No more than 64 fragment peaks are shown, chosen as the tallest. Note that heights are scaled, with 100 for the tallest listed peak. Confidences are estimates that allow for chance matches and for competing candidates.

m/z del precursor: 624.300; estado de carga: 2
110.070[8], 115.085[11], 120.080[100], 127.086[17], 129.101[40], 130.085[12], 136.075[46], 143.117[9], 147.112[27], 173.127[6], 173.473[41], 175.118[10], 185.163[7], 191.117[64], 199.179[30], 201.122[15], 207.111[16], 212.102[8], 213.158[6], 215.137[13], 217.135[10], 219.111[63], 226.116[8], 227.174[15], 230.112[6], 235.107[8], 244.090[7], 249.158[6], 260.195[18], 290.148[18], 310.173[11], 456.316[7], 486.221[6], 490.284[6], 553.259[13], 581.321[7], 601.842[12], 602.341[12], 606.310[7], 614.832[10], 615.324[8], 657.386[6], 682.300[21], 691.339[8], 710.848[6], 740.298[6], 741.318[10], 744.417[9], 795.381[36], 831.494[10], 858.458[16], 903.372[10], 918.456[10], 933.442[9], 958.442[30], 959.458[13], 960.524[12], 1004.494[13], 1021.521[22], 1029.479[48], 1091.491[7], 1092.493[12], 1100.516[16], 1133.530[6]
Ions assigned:
| m/z | ion |
|---|---|
| 147.112 | y1 |
| 310.173 | y2 |
| 553.259 | y4 |
| 682.300 | y5 |
| 795.381 | y6 |
| 958.442 | y7 |
| 1029.479 | y8 |
| 1100.516 | y9 |
| 219.111 | b2 |
| 290.148 | b3 |
| 129.101 | y1-H2O |
| 130.085 | y1-NH3 |
| 191.117 | a2 |
| 207.111 | int(AY-CO) |
| 235.107 | int(AY) |
| 244.090 | int(EN) |
| 120.080 | imm(F) |
| 136.075 | imm(Y) |
Possible peptides:
* FAAYLENEYK: very strong
Elemental formula: C59H82N12O18
Calculated mass: 1246.5870 Da
Share of listed intensity explained: 53%
Bonds covered: 8 of 9
Neutral mass: 1246.585 Da
Order not fixed by the main ion series: N7-E8
Likely also present: LLYNSSNPVLK (2+), giving b2 227.174, y2 260.195, y4 456.316, y6 657.386, y7 744.417, y8 858.458, y9 1021.521

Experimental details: Sample species: Labeo rohita. Sample details: material: intestine tissue; treatment: vehicle (PBS injection); time: 48 hours post infection. The proteins underwent trypsin digestion. How were the spectra acquired? On Orbitrap Fusion, using HCD.